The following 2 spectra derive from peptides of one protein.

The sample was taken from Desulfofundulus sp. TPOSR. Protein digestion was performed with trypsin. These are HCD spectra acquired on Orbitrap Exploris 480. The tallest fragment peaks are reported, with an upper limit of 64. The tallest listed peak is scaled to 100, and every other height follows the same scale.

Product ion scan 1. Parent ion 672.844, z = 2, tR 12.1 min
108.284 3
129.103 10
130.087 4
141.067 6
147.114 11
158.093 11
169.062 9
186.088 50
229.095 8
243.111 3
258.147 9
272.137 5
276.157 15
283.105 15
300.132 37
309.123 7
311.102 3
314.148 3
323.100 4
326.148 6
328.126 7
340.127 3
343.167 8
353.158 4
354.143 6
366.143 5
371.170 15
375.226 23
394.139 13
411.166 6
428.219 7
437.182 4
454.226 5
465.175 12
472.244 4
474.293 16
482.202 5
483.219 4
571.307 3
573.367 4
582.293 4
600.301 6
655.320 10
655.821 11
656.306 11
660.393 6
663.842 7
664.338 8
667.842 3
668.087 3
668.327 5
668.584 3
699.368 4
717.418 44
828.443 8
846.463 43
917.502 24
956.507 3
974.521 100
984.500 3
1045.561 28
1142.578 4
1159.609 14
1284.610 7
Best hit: ANNAGAEGSVVVEK
Posterior probability: 99%
Fragment matches:
y1	147.114
y2	276.157
y3	375.226
y4	474.293
y5	573.367
y6	660.393
y7	717.418
y8	846.463
y9	917.502
y10	974.521
y11	1045.561
y12	1159.609
b2	186.088
b3	300.132
b4	371.170
y1-18	129.103
y1-17	130.087
y2-18	258.147
y8-18	828.443
y10-18	956.507
y12-17	1142.578
b2-17	169.062
b3-17	283.105
b4-18	353.158
b4-17	354.143
b5-17	411.166
b6-17	482.202
a2	158.093
a3	272.137
precursor-18^2	663.842
precursor-17^2	664.338
int(NN)	229.095
int(NAG)	243.111
int(NAGA)	314.148

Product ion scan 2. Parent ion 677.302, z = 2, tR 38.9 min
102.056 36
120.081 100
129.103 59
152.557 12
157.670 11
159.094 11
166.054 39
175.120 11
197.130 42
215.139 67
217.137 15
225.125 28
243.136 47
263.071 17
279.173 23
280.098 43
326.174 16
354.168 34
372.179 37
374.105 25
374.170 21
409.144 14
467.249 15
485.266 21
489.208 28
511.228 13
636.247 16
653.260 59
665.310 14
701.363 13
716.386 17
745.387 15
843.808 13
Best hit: EIELTDPFENM(+15.99)
Posterior probability: 99%
Fragment matches:
y1	166.054
y2	280.098
y3	409.144
y5	653.260
b2	243.136
b3	372.179
b4	485.266
y2-17	263.071
y5-17	636.247
b2-18	225.125
b3-18	354.168
b4-18	467.249
a1	102.056
a2	215.139
imm F	120.081

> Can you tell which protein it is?
Chaperonin GroEL (groEL, A0A1M6E6S5, Desulfofundulus thermosubterraneus).

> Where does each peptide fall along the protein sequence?
EIELTDPFENM (59-69), ANNAGAEGSVVVEK (454-467).

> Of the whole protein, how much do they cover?
The coverage comes to 25 of 539 residues, or 5%.